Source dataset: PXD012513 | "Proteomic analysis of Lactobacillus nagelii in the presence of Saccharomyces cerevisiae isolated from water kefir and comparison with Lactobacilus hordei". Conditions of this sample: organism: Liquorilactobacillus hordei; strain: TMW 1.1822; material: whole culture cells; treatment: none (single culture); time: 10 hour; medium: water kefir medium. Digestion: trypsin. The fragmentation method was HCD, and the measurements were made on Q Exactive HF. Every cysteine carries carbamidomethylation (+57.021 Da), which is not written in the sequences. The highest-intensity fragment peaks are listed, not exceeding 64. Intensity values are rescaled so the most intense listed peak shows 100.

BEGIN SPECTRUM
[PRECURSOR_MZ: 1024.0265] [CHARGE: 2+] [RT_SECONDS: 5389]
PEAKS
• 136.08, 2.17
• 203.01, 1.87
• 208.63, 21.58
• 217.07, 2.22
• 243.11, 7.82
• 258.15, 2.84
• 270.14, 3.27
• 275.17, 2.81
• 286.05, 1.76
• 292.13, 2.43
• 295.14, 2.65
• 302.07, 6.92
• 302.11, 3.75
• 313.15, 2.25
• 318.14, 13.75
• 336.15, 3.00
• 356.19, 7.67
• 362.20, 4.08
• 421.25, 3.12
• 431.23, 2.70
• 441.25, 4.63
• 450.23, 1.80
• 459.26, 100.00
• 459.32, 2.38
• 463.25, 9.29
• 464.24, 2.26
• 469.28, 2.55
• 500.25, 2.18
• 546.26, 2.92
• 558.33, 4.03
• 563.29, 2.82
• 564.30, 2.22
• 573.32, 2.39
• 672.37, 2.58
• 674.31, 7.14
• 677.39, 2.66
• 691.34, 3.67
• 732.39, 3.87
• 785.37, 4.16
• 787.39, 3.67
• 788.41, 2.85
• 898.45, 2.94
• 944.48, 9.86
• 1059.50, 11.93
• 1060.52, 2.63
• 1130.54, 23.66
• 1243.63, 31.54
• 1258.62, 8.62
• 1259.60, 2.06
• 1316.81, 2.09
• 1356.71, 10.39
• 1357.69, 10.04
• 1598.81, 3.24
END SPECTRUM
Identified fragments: {"int. NQ": 243.11, "y2-NH3": 258.15, "y2": 275.17, "int. PSQ-H2O": 295.14, "int. PSQ": 313.15, "b3-H2O": 318.14, "b3": 336.15, "int. LNQ": 356.19, "y3": 362.20, "b4-H2O": 431.23, "y4-H2O": 441.25, "y4": 459.26, "int. LNQI": 469.28, "b5-NH3": 546.26, "y5": 558.33, "b5": 563.29, "y6": 672.37, "b6-NH3": 674.31, "b6": 691.34, "b7-NH3": 787.39, "y17-NH3++": 898.45, "y9": 944.48, "y10": 1059.50, "y11": 1130.54, "y12": 1243.63, "y13": 1356.71, "b13-H2O": 1357.69, "y15": 1598.81}
Peptide candidates: {"FSTLNQILADSNANVPSQK": "firm"}
Elemental formula: C88H143N25O31 | Calculated monoisotopic mass: 2046.0382 Da | Matched intensity: 74% | Neutral mass: 2046.038 Da | Residues the ladder does not order: F1-T3, S11-A13, Q18-K19